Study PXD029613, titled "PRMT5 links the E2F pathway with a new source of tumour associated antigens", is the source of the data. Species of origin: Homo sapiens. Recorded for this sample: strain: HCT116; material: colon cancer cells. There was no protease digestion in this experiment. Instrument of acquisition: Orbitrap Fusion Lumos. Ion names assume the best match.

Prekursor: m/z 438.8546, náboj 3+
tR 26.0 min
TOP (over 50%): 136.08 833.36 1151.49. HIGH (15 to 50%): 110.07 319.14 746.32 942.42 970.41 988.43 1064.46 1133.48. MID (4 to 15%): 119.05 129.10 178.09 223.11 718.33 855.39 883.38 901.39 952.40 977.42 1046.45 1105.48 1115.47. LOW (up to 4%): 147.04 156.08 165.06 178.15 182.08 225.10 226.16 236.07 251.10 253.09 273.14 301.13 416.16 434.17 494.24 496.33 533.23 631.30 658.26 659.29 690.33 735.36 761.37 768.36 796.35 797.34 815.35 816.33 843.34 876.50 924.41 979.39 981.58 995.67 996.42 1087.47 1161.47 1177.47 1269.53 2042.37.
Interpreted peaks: 182.08 y1 | 319.14 y2 | 434.17 y3 | 658.26 y5 | 977.42 y7 | 1064.46 y8 | 1151.49 y9 | 251.10 b2 | 996.42 b8 | 1133.48 b9 | 301.13 y2-18 | 416.16 y3-18 | 796.35 y6-18 | 797.34 y6-17 | 1046.45 y8-18 | 979.39 b8-17 | 1115.47 b9-18 | 223.11 a2 | 1105.48 a9 | 225.10 int(SH) | 253.09 int(HD) | 494.24 int(SSYR) | 110.07 imm. H | 136.08 imm. Y
Top hit: YSSYRSHDHY (firm, 99%)
PTMs: none; Calculated mass: 1313.5425 Da; Precursor error: -0.4 ppm; Bond coverage: 7 of 9; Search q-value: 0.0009; Residues the ladder does not order: Y4-R5, S6-H7